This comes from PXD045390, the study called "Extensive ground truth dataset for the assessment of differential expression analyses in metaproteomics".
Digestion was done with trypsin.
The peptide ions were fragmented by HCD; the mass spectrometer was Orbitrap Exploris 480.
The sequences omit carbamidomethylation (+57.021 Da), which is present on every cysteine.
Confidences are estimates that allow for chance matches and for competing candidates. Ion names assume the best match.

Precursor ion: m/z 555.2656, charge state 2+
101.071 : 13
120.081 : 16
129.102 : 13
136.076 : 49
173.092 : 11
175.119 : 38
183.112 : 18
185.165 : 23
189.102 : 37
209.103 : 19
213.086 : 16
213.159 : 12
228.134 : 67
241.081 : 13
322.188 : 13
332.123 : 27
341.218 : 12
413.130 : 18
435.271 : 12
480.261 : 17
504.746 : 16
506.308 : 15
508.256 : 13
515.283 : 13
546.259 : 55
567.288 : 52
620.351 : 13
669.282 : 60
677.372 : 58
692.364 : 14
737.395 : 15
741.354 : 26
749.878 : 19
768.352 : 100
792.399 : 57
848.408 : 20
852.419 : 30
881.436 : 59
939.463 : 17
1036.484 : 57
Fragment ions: 175.119 y1 +R, 480.261 y4 +GFT, 567.288 y5 +S, 737.395 y7 +GL, 852.419 y8 +D, 241.081 b2-NH3, 413.130 b4-NH3, 669.282 b7-H2O, 101.071 a1, 546.259 precursor-H2O^2+, 120.081 immonium F
Best match: QEDGLSGFTR
How sure: 99%
Modified residues: none | Calculated monoisotopic mass: 1108.5149 Da | Precursor mass error: +1.6 ppm | Bonds covered: 5 of 9 | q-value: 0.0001 | Observed mass: 1108.517 Da | Order not shown by the fragments: Q1-E2, G4-L5, G7-T9
Probably mixed in: GAVIVDEYSR [z=2] - 228.134 b3, 341.218 b4, 768.352 y6, 881.436 y7